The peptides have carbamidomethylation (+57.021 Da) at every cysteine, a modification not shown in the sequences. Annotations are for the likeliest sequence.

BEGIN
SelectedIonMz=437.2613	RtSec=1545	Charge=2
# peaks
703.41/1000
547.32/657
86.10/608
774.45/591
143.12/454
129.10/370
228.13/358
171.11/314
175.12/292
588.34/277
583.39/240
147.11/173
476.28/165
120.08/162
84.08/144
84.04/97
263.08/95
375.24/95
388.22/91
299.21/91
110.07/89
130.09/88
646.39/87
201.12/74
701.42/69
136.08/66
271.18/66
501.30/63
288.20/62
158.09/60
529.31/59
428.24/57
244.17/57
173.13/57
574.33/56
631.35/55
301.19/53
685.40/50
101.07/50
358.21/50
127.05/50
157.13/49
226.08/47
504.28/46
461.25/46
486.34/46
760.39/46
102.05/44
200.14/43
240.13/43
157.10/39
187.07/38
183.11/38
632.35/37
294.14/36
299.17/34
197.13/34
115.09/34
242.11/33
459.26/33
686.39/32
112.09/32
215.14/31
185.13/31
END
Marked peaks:
m/z 175.12: y1
m/z 288.20: y2
m/z 375.24: y3
m/z 476.28: y4
m/z 547.32: y5
m/z 646.39: y6
m/z 703.41: y7
m/z 774.45: y8
m/z 171.11: b2
m/z 228.13: b3
m/z 158.09: y1-NH3
m/z 271.18: y2-NH3
m/z 358.21: y3-NH3
m/z 459.26: y4-NH3
m/z 529.31: y5-H2O
m/z 685.40: y7-H2O
m/z 686.39: y7-NH3
m/z 143.12: a2
m/z 200.14: a3
m/z 129.10: int. GV-CO
m/z 157.10: int. GV
m/z 173.13: int. SL-CO
m/z 183.11: int. SL-H2O
m/z 201.12: int. SL
m/z 299.17: int. AGVA
m/z 86.10: imm(L/I)
m/z 112.09: imm(R-NH3)
Putative peptide: VAGVATSLR [99%]
PTMs: none
Formula: C37H68N12O12
Theoretical neutral mass: 872.5080 Da
Mass error: +0.1 ppm
Explained intensity: 67%
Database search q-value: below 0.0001
Protein: Transmembrane protein (TGME49_222400, S8GJP5)
Position in protein: 382-390
Order taken from the database: none

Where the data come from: Species of origin: Toxoplasma gondii ME49. Experimental condition: strain: ME49; extract: in-gel tryptic digest. The protein sample was treated with trypsin for digestion. Source instrument: Orbitrap Eclipse.